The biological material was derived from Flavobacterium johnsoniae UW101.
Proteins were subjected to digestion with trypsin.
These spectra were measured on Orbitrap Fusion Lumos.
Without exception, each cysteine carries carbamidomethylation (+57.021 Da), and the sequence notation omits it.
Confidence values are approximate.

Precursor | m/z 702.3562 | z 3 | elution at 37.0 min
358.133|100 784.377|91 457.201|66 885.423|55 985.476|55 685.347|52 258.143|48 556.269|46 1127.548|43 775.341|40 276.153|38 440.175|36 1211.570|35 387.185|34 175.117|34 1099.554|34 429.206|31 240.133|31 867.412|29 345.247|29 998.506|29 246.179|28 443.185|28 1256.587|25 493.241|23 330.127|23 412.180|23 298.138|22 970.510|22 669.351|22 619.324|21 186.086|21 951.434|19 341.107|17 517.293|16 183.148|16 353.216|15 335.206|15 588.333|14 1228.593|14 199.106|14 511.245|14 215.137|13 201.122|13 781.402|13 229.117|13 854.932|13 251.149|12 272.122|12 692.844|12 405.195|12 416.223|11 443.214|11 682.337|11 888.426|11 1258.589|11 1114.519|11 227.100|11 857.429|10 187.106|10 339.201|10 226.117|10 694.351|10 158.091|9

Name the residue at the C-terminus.
Arginine [R].

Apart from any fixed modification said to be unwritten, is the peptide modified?
Yes: cyclisation to pyroglutamate on the N-terminus.

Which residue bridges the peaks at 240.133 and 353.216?
Subtraction gives 113.083, which matches the residue mass of leucine or isoleucine (L/I) (113.084).

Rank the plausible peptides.
1. [Gln->pyro-Glu]-QKLVDDVIPEPLGGAHYDR (confidence 0.99)

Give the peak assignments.
158.091 = y1-NH3+; 175.117 = y1+; 240.133 = b2+; 335.206 = b3-H2O+; 353.216 = b3+; 493.241 = y9++; 682.337 = b6+; 775.341 = y7+; 781.402 = b7+; 888.426 = y8+; 985.476 = y9+; 1114.519 = y10+; 1211.570 = y11+